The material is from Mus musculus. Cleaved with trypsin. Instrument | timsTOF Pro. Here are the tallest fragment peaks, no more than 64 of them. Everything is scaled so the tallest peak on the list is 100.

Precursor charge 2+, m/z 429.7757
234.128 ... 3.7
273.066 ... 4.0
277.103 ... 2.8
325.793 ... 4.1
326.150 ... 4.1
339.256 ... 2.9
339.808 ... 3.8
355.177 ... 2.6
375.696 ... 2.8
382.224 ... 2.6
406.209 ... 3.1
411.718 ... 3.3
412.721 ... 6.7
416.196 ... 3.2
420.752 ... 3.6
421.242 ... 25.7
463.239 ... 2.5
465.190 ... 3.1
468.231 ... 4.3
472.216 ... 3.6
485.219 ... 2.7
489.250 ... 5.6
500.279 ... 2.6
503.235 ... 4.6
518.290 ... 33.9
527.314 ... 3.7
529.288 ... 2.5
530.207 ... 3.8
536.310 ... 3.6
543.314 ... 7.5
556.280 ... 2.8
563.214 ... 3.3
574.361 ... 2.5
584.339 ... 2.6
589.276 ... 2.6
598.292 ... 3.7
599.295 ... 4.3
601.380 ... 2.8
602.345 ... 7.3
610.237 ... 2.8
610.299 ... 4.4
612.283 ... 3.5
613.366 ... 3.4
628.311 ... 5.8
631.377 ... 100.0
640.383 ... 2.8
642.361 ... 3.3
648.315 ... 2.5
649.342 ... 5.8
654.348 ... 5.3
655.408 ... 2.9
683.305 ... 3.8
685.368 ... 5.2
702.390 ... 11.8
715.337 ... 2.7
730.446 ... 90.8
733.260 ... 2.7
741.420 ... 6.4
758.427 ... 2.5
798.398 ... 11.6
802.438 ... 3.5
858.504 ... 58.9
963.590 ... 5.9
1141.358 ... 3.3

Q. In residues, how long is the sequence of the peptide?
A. Peptide length = 8 residues.

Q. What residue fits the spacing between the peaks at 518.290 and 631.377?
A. The spacing comes out at 113.087. That corresponds to leucine or isoleucine (L/I), residue mass 113.084.

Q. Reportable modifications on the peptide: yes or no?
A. No, none to report.

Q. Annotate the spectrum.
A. 518.290 = y5, 631.377 = y6, 730.446 = y7, 527.314 = b5, 655.408 = b6, 500.279 = y5-H2O, 613.366 = y6-H2O

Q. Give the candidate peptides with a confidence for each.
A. {"KVLGEKGK": "high, 99%"}

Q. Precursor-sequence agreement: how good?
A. m/z calculated: 429.7740. Resulting error: +3.9 ppm.

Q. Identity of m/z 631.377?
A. What appears at m/z 631.377 is y6, namely the last 6 residues (LGEKGK), charge 1+.

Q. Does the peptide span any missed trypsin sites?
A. 2 left uncut: after K1 and K6.

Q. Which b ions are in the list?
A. b5 and b6.